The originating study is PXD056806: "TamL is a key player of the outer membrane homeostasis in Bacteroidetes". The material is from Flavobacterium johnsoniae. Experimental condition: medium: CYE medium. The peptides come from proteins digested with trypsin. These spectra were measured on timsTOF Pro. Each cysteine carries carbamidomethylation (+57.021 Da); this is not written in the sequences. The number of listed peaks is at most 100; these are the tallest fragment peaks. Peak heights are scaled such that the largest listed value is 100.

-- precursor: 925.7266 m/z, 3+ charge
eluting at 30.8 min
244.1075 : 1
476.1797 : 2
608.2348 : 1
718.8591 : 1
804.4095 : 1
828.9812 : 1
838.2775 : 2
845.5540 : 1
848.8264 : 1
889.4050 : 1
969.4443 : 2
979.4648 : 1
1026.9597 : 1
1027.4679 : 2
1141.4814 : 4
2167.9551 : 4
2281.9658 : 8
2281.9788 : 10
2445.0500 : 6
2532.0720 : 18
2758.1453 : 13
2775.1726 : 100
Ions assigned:
| m/z | ion |
|---|---|
| 804.4095 | y7 |
| 969.4443 | y18^2+ |
| 1026.9597 | y19^2+ +D |
| 2167.9551 | y20 +D |
| 2281.9788 | y21 +N |
| 1141.4814 | y21^2+ |
| 2445.0500 | y22 +Y |
| 2532.0720 | y23 +S |
| 608.2348 | b5 |
| 838.2775 | b7 +DD |
| 476.1797 | b4-18 |
| 2775.1726 | prec |
| 1027.4679 | y19^2+ 13C |
Sequence: NESYNDDSGQDDSLKESSFNNPANK
P(correct): 0.90
Competing matches: -
PTMs: none
Calculated monoisotopic mass: 2774.1540 Da
Precursor error: +1.4 ppm
Matched intensity: 84%
Neutral mass: 2774.158 Da
Order not fixed by the main ion series: N1-E2, S8-S18, F19-K25